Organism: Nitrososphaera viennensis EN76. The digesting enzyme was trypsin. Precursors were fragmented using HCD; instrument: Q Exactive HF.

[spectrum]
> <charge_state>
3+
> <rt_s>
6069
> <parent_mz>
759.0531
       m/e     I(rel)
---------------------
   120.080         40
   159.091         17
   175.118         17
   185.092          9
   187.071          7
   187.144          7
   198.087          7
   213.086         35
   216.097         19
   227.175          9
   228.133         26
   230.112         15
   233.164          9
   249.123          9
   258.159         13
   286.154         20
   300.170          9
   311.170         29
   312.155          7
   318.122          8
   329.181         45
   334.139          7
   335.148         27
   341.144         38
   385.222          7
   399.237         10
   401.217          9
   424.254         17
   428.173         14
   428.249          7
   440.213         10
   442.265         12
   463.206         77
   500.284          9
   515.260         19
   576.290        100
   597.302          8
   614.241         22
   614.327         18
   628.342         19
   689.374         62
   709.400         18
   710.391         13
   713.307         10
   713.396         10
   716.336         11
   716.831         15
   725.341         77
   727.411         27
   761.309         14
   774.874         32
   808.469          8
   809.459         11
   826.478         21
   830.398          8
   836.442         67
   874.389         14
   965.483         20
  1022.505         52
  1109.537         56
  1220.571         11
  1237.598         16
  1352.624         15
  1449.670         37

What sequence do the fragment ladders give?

The uncharged mass of the precursor at m/z 759.0531 (3+) is 2274.137 Da.

y ions in order from the C-terminus, measured from water plus a proton (19.018):
y1 175.118: +156.100 = R
y2 335.148: +160.030 = C(+57.02)
y3 463.206: +128.058 = Q
y4 576.290: +113.084 = L/I
y5 689.374: +113.084 = L/I
y6 836.442: +147.068 = F
y7 965.483: +129.041 = E
y8 1022.505: +57.022 = G
y9 1109.537: +87.032 = S
y10 1237.598: +128.061 = Q
y11 1352.624: +115.026 = D
y12 1449.670: +97.046 = P
MH+ minus the last y ion: 825.47 = an unread stretch

For the b series, read from the N-terminus and start from a proton (1.007):
b2 228.133: +227.126 = perhaps A + R, or L/I + N, or Q + V (order unknown)
b3 329.181: +101.048 = T
b4 442.265: +113.084 = L/I
b5 628.342: +186.077 = W
b6 727.411: +99.069 = V
b7 826.478: +99.067 = V

The steps fix <gap 227.126>TLWVVPDQSGEFLLQC[Carbamidomethyl]R, where a mass stands for residues that they leave open. Read L as L or I.

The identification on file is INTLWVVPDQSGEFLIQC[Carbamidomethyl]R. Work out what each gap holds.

IN weighs 227.127, for the gap of 227.126.
Total: 2274.147 Da calculated, 2274.137 Da from the precursor.

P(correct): 99%
Peak annotations: 175.118: y1, 335.148: y2, 463.206: y3, 576.290: y4, 689.374: y5, 836.442: y6, 965.483: y7, 1022.505: y8, 1109.537: y9, 1237.598: y10, 1352.624: y11, 1449.670: y12, 725.341: y12++, 774.874: y13++, 228.133: b2, 329.181: b3, 442.265: b4, 628.342: b5, 727.411: b6, 826.478: b7, 318.122: y2-NH3, 1220.571: y10-NH3, 716.336: y12-H2O++, 716.831: y12-NH3++, 311.170: b3-H2O, 312.155: b3-NH3, 424.254: b4-H2O, 709.400: b6-H2O, 710.391: b6-NH3, 808.469: b7-H2O, 809.459: b7-NH3, 185.092: internal-PD-CO, 187.071: internal-GE, 198.087: internal-NT-H2O, 213.086: internal-PD, 216.097: internal-NT, 227.175: internal-LI, 258.159: internal-WV-CO, 286.154: internal-WV, 300.170: internal-LW, 334.139: internal-GEF, 341.144: internal-PDQ, 385.222: internal-WVV, 399.237: internal-LWV, 401.217: internal-TLW, 428.173: internal-PDQS, 440.213: internal-VPDQ, 500.284: internal-TLWV, 515.260: internal-NTLW, 614.241: internal-PDQSGE, 120.080: imm(F), 159.091: imm(W)